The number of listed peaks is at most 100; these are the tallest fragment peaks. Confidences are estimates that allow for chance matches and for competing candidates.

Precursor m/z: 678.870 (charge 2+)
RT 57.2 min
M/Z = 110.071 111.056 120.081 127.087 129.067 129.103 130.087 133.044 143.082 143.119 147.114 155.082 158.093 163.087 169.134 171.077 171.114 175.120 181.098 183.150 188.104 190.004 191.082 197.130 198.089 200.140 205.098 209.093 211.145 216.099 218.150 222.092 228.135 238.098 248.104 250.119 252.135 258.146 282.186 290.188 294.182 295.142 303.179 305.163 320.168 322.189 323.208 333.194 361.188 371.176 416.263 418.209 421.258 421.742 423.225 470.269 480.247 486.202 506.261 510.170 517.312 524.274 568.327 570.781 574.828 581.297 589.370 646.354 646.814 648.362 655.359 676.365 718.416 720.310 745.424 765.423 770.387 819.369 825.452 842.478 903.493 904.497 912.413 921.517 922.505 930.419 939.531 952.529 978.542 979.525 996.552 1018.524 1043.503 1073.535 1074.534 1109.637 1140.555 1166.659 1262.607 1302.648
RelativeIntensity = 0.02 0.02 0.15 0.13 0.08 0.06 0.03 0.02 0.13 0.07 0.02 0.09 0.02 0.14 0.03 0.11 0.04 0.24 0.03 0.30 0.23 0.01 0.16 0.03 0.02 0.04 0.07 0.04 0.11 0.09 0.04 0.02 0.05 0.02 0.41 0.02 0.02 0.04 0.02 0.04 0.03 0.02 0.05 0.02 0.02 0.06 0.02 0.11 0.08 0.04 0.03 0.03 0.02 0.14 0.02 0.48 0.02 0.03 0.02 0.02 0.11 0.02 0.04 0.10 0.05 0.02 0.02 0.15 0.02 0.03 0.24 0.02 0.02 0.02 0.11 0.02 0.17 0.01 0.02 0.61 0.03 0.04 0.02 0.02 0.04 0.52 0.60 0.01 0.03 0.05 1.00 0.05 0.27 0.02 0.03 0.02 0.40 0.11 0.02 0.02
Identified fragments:
y1: 175.120
y2: 303.179
y3: 416.263
y4: 517.312
y5: 646.354
y6: 745.424
y7: 842.478
y7 2+: 421.742
y8: 939.531
y8 2+: 470.269
y9: 996.552
y10: 1109.637
y11: 1166.659
b1: 191.082
b2: 248.104
b3: 361.188
b4: 418.209
y1-NH3: 158.093
y7-NH3: 825.452
y8-H2O: 921.517
y8-NH3: 922.505
y9-H2O: 978.542
y9-NH3: 979.525
y11-H2O 2+: 574.828
a1: 163.087
a3: 333.194
int(GP-CO): 127.087
int(GI-CO): 143.119
int(GP): 155.082
int(PV-CO): 169.134
int(GI): 171.114
int(PV): 197.130
int(GIG): 228.135
int(GPP): 252.135
int(PPV): 294.182
int(PPVE): 423.225
int(PPVET): 524.274
F immonium: 120.081
Suggested sequence: (+43.01)-FGIGPPVETIQR (prob. 99%)
Modified residues: carbamylation on the N-terminus
Theoretical neutral mass: 1355.7197 Da
Share of listed intensity explained: 57%
Backbone bonds with an ion: 11 of 11
Precursor neutral mass: 1355.725 Da

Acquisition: organism=Homo sapiens. Sample details: clinical group: histologically normal; time: adult; material: heart; extract: basic reversed-phase peptide fractionation; method: basic reversed-phase fractionation, LTQ Orbitrap Velos; fraction: 22. The digest was prepared with trypsin. How were the ions fragmented? By HCD.